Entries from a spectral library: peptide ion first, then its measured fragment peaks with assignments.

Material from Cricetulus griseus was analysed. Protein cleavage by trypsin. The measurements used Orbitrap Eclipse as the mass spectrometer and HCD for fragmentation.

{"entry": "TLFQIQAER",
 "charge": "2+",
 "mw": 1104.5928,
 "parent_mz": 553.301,
 "peaks": [[119.394, 4], [120.080, 53, "imm(F)"], [129.102, 10], [130.087, 6], [136.075, 18], [143.117, 9], [147.113, 13], [165.102, 9], [173.128, 7], [175.119, 18, "y1"], [177.086, 10], [179.056, 5], [187.143, 100, "a2"], [187.274, 5], [193.098, 16], [197.129, 6, "b2-18"], [204.801, 5], [215.138, 41, "b2"], [216.145, 6], [217.137, 8], [219.079, 10], [227.173, 6], [276.134, 22, "internal FQ"], [304.161, 6, "y2"], [309.757, 5], [375.197, 9, "y3"], [389.212, 6], [446.240, 10, "y7^2"], [471.265, 9], [503.256, 33, "y4"], [520.769, 31], [616.338, 51, "y5"], [661.328, 9], [693.397, 5], [702.439, 6], [727.360, 9], [733.377, 6], [744.395, 47, "y6"], [758.393, 6], [762.417, 8], [802.351, 7], [862.402, 8], [880.402, 6], [885.431, 7], [891.467, 92, "y7"], [891.676, 9], [930.409, 9], [1027.285, 6]]}
Match confidence: firm, 99%

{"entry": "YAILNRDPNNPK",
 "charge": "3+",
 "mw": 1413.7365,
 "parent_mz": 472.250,
 "peaks": [[147.112, 31, "y1"], [157.133, 7], [173.127, 4], [175.118, 17], [183.112, 14], [185.126, 4], [185.163, 8], [187.143, 5], [201.122, 8], [207.112, 20, "a2"], [211.105, 6], [212.101, 5], [213.085, 6], [219.147, 5], [225.095, 6], [228.132, 6], [229.116, 4], [234.122, 12], [235.104, 9, "b2"], [240.096, 11], [244.165, 14, "y2"], [248.160, 10], [255.145, 18], [258.105, 5], [260.196, 13], [272.171, 100], [301.128, 9], [403.156, 5], [411.224, 11], [436.739, 5], [463.740, 5, "b8-17^2"], [475.232, 10], [475.559, 4], [504.231, 6], [524.302, 5], [534.282, 11, "y9^2"], [534.776, 6], [553.261, 11], [556.583, 4], [557.333, 7], [561.316, 7], [569.308, 9, "y5"], [570.292, 5], [585.596, 7], [590.823, 22, "y10^2"], [591.607, 6], [612.339, 5], [617.257, 5], [626.348, 17, "y11^2"], [626.847, 17, "y11^2+i"], [643.305, 5], [643.816, 9], [659.337, 5], [683.374, 6], [687.365, 12], [712.335, 6], [715.391, 7], [748.321, 5], [755.851, 8], [830.413, 7], [862.437, 4], [928.483, 12], [937.456, 6, "y8-17"], [1008.506, 4]]}
Match confidence: firm, 99%

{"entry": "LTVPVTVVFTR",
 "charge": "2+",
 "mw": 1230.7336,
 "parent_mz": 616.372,
 "peaks": [[129.101, 9], [130.087, 4], [133.043, 4], [136.075, 34], [143.118, 11], [147.112, 5], [159.092, 3], [169.133, 21], [171.113, 3], [171.149, 8], [173.091, 3], [173.128, 6, "internal TV-28"], [175.119, 7, "y1"], [187.144, 7, "a2"], [193.096, 13], [197.128, 47, "b2-18"], [199.180, 4], [201.124, 7, "internal TV"], [207.112, 7], [215.139, 16, "b2"], [221.092, 6], [227.174, 3], [242.150, 3], [243.134, 4], [249.160, 5], [278.114, 5], [296.196, 18, "b3-18"], [298.176, 4, "internal TVP"], [314.170, 3], [379.223, 2], [397.244, 4, "internal TVPV"], [423.234, 4, "y3"], [450.768, 6, "y8-18^2"], [459.774, 34, "y8^2"], [492.291, 4], [509.308, 4, "y9^2"], [522.302, 9, "y4"], [587.243, 2], [607.323, 4], [608.297, 3], [621.375, 8, "y5"], [670.364, 7], [671.350, 3], [672.325, 2], [700.325, 3], [708.362, 4], [722.418, 43, "y6"], [752.377, 3], [757.440, 9], [809.409, 10], [821.486, 15, "y7"], [848.436, 3], [916.476, 3], [917.460, 7], [918.538, 100, "y8"], [956.478, 3], [962.427, 4], [1013.499, 10], [1017.600, 9, "y9"], [1030.534, 4], [1031.511, 4], [1032.476, 7], [1061.490, 3], [1118.632, 3]]}
Match confidence: firm, 99%

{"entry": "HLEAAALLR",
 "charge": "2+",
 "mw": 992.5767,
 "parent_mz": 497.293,
 "peaks": [[104.053, 11], [110.071, 100, "imm(H)"], [120.080, 60], [129.102, 28], [130.086, 5], [136.075, 40], [138.066, 6], [143.117, 6], [147.112, 11], [159.076, 4], [169.133, 4], [172.115, 7], [175.118, 30, "y1"], [187.143, 4], [193.097, 14], [201.123, 5], [203.117, 21], [207.112, 11], [210.025, 10], [212.020, 5], [215.138, 13], [217.136, 43], [219.131, 8], [223.155, 50, "a2"], [228.134, 6], [243.133, 10], [244.165, 9], [245.131, 25], [251.120, 16], [251.150, 44, "b2"], [253.117, 37], [260.196, 6], [262.118, 6], [274.186, 6], [288.203, 4, "y2"], [362.182, 9, "b3-18"], [444.298, 7], [445.294, 4], [469.368, 10], [482.776, 4], [488.289, 5, "p-18^2"], [543.360, 5, "y5"], [607.356, 12], [614.398, 20, "y6"], [644.371, 5], [646.342, 5], [647.335, 6], [649.342, 6], [652.326, 7], [694.358, 6], [715.253, 31], [731.378, 5], [743.438, 81, "y7"], [746.403, 5], [747.399, 7], [748.406, 8], [751.403, 11], [759.419, 8], [764.412, 5], [765.403, 9], [773.413, 8], [846.292, 16], [856.524, 45, "y8"], [880.444, 7]]}
Match confidence: firm, 99%